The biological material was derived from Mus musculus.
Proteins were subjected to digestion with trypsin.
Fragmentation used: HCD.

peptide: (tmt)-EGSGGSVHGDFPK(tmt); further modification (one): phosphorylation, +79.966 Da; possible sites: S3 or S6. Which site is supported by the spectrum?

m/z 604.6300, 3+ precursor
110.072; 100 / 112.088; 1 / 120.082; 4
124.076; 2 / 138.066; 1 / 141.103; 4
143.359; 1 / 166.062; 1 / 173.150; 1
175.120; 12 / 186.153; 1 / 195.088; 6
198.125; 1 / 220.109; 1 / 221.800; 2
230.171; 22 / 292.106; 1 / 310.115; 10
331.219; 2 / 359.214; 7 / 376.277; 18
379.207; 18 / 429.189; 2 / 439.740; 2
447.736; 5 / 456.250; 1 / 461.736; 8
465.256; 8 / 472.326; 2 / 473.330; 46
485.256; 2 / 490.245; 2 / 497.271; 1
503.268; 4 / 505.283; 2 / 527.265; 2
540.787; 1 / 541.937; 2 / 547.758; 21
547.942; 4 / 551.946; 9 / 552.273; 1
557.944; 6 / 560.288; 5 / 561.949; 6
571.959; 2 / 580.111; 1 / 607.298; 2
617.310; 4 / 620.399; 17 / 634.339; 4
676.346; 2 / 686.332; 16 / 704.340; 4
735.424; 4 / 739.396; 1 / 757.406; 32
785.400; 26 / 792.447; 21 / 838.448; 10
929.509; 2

Ion(s) b3 at 503.268, b4 at 560.288 and b5 at 617.310: match for S6, no match for S3. It is on S6, making the peptide (tmt)-EGSGGS(ph)VHGDFPK(tmt).

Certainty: 99%
Ion assignments:
mz,ion
376.277,y1 +K(tmt)
473.330,y2 +P
620.399,y3 +F
735.424,y4 +D
792.447,y5 +G
929.509,y6 +H
465.256,y6++
359.214,b1 +(tmt)-E
503.268,b3 +GS
560.288,b4 +G
617.310,b5 +G
456.250,y6-H2O++
485.256,b3-H2O
686.332,b6-H3PO4
785.400,b7-H3PO4
461.736,b8-H3PO4++
490.245,b9-H3PO4++
547.758,b10-H3PO4++
331.219,a1
195.088,internal HG
310.115,internal HGD
110.072,imm H
120.082,imm F
230.171,cleaved tag